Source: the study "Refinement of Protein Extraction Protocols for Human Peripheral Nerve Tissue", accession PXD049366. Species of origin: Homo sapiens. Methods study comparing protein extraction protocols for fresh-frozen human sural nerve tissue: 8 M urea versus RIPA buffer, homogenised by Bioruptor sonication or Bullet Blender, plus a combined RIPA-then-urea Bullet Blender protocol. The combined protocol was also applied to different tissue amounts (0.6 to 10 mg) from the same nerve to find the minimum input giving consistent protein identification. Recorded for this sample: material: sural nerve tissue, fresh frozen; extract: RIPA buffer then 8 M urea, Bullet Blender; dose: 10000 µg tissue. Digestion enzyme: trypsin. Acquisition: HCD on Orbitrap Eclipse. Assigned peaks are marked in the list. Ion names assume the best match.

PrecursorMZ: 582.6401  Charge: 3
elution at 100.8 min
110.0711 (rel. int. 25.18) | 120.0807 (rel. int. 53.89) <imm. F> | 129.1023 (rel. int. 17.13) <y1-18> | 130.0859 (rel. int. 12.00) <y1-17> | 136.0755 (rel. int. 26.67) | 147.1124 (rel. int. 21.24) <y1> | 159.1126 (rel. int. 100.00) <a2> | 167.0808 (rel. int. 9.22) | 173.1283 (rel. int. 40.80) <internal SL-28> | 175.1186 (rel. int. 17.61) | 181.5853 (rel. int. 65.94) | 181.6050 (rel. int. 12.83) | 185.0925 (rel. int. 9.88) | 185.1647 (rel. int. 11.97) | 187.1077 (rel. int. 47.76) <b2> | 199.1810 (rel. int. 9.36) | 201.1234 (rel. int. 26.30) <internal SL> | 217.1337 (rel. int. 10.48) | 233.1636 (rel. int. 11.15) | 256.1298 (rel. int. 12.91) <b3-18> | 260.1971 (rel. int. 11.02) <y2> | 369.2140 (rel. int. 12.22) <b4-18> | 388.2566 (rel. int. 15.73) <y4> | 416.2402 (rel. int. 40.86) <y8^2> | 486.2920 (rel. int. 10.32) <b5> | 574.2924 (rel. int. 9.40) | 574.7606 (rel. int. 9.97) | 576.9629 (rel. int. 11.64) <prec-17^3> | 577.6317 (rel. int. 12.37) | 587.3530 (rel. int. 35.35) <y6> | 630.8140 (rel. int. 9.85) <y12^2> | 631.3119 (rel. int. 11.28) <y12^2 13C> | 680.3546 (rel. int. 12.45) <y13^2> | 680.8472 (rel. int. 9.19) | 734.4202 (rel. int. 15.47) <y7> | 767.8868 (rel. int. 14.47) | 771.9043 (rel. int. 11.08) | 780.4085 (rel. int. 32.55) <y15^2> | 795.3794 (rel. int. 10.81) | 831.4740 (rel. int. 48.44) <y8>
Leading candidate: SVSLVADENPFAQGALK
Reliability: near certain
Monoisotopic mass: 1744.8996 Da
Precursor error: -0.6 ppm
Matched intensity: 68%
Cleavages seen: 9 of 16
Organism: Homo sapiens
Neutral mass: 1744.898 Da
Specificity: one end was not made by the enzyme